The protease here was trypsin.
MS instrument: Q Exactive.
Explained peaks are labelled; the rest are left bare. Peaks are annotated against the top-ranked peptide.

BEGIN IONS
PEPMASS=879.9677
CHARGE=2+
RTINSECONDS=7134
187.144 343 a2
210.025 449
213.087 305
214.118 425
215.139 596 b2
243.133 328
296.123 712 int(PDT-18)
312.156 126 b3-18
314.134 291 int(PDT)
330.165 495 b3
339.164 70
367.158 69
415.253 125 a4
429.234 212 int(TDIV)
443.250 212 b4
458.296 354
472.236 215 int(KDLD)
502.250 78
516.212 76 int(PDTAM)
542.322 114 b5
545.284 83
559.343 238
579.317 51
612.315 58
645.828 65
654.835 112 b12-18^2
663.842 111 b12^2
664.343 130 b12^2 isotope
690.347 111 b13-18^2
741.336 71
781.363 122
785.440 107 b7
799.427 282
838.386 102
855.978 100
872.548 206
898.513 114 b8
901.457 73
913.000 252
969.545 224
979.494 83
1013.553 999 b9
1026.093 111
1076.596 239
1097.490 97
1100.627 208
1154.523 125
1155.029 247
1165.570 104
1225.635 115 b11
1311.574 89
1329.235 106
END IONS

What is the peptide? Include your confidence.
ITDIVKDLDPDTAMVL
Conf.: near certain
Next best: none

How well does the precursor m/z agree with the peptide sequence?
The theoretical value, m/z 879.9633, yields a relative error of +5.0 ppm.